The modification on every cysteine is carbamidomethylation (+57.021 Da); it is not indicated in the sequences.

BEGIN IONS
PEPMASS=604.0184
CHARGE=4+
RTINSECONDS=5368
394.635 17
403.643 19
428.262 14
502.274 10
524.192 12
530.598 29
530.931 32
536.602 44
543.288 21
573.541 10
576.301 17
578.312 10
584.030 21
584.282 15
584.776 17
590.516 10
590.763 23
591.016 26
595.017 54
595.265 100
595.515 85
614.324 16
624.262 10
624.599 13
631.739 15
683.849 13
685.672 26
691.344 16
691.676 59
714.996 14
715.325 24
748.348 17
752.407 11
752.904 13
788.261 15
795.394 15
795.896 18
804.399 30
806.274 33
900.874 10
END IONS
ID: ETHCYDPGSNTWHTLADGPVR [90%]
Mods: only the fixed ones
Elemental formula: C103H149N31O35S
Monoisotopic mass: 2412.0553 Da
Cleavages seen: 6 of 20
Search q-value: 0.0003
From protein: Kelch-like protein 22 (Klhl22, Q99JN2)
Protein positions: 462-482
Species: Mus musculus
Order not shown by the fragments: E1-D6, P7-S9, N10-T11, W12-L15, G18-R21
Fragment matches:
- 394.635: b_6-H2O++
- 403.643: b_6++
- 428.262: y_4
- 524.192: b_9++
- 536.602: y_15+++
- 543.288: y_5
- 576.301: y_10++
- 614.324: y_6
- 624.262: b_16+++
- 624.599: b_16+++ isotope
- 631.739: b_11++
- 683.849: y_12++
- 788.261: b_6-H2O
- 795.394: y_15-H2O++
- 795.896: y_15-H2O++ isotope
- 804.399: y_15++
- 806.274: b_6

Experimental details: The sample derives from Mus musculus. Sample conditions: run type: fraction series; strain: C57BL/6; material: hippocampus; extract: synaptosome fraction; treatment: DSSO cross-linking; fraction: SCX fraction 18. The digestion used trypsin. Spectra were acquired by CID fragmentation; the instrument was LTQ Orbitrap Elite.